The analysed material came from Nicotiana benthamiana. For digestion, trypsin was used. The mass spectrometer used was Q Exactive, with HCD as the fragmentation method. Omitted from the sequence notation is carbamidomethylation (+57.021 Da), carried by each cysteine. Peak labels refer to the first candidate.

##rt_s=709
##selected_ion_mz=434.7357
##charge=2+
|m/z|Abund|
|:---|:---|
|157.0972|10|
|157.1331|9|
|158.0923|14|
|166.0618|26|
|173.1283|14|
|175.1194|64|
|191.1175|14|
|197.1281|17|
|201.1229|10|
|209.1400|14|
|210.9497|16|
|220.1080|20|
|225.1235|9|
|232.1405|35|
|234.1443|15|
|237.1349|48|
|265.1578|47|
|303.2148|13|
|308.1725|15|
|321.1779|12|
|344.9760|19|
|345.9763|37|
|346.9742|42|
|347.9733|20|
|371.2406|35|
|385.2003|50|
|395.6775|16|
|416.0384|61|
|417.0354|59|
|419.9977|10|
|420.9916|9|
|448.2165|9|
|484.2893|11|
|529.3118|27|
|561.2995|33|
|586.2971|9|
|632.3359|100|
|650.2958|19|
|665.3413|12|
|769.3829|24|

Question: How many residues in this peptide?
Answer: 8 residues.

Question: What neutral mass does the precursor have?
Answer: It is 867.457 Da, since (m/z − 1.00728) × 2 gives that value.

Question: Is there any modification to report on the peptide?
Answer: Modifications to report: none.

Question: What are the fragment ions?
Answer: 175.12 [y1+ +R] | 232.14 [y2+ +G] | 448.22 [y4+ +TD] | 561.30 [y5+ +L] | 632.34 [y6+ +A] | 385.20 [y7++ +H] | 237.13 [b2+ +VH] | 308.17 [b3+ +A] | 158.09 [y1-NH3+] | 209.14 [a2+]

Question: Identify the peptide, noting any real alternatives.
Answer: VHALTDGR (near certain, 99%)

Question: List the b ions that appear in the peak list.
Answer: b2 and b3.